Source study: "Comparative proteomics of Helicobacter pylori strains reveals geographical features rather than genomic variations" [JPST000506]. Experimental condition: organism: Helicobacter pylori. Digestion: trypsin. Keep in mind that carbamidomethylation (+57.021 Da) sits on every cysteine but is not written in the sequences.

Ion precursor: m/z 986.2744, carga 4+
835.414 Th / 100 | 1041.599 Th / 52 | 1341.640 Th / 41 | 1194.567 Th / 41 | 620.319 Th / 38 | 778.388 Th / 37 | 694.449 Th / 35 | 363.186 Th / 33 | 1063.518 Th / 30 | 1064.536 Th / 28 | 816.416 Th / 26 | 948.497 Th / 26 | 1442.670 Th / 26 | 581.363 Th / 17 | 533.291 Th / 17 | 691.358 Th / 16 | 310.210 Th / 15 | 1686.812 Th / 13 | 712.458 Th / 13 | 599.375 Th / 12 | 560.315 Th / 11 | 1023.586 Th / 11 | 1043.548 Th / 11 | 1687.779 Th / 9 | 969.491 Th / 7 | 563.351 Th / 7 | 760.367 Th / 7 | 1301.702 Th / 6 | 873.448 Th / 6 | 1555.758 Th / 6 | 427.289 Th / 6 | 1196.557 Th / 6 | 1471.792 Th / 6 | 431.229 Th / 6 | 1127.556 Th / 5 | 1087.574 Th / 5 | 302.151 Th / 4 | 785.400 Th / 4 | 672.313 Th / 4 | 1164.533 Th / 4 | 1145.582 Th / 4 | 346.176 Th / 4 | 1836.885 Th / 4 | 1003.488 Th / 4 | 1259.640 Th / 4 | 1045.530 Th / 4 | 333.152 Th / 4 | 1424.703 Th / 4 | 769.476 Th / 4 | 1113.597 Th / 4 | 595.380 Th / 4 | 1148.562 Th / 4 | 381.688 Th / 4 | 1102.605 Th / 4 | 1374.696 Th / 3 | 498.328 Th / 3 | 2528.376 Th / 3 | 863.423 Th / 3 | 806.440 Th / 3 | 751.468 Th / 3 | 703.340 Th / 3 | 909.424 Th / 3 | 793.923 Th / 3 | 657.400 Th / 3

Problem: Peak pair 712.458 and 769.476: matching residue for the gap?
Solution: The step is 57.018; glycine (G) has residue mass 57.021 and matches it.

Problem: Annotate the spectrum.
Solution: y6-17^2 (302.151); b3-18 (310.210); int(MLT) (346.176); y3 (363.186); b4 (427.289); int(PYIG) (431.229); b5 (498.328); y5 (533.291); b6-18 (581.363); b6 (599.375); y6 (620.319); y7 (691.358); b7-18 (694.449); b7 (712.458); b8-18 (751.468); b8 (769.476); y8 (778.388); y9 (835.414); y10 (948.497); b11-18 (1023.586); b11 (1041.599); y11-18 (1045.530); y11 (1063.518); y12 (1194.567); b13 (1301.702); y13 (1341.640); y14 (1442.670); b15 (1471.792); y15 (1555.758); y16 (1686.812)

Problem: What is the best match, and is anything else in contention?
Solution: LTLVATIGSNAPYIGLLGTVMGIMLTFMDLGSASGIDTK
Estimated probability: 99%

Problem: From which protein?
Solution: Putative biopolymer transport protein ExbB-like 2 (HP_1445, O25986, Helicobacter pylori), residues 53 to 91.

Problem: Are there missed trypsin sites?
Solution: There are none.